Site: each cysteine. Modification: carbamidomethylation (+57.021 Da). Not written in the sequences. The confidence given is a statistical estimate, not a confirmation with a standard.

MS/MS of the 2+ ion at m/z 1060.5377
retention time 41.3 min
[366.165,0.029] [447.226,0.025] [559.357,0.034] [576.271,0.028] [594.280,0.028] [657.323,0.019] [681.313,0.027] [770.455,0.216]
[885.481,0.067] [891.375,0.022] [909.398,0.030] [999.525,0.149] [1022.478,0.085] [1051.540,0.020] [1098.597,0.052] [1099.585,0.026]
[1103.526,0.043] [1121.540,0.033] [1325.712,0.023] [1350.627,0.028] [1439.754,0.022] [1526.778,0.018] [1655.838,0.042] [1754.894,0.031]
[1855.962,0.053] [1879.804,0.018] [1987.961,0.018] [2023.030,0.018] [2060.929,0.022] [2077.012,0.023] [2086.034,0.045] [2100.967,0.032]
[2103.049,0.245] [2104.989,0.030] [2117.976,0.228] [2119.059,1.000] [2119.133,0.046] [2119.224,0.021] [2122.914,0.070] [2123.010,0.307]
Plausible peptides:
* TYTVESNNLVNDPNGLITR (99%)
Mods: none | Mass error: +3.0 ppm | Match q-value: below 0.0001 | Residues whose order the peaks leave open: T1-Y2, P13-N14, G15-R19
Peak assignments: 770.455: y7, 999.525: y9, 1022.478: b9, 885.481: y8, 1855.962: y17, 1098.597: y10, 1103.526: b10-H2O, 1655.838: y15, 559.357: y5, 1121.540: b10, 1754.894: y16, 909.398: b8, 366.165: b3, 576.271: b5-H2O, 594.280: b5, 1350.627: b12, 681.313: b6, 447.226: b4-H2O, 1325.712: y12, 891.375: b8-H2O, 1439.754: y13, 1051.540: precursor-H2O(2+), 1526.778: y14

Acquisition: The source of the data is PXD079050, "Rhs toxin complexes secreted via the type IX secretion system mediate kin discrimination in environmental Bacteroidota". organism=Chryseobacterium nematophagum. Recorded for this sample: material: culture supernatant (secreted proteins); time: overnight culture; extract: TCA precipitation. Digest: trypsin. Spectra from timsTOF HT.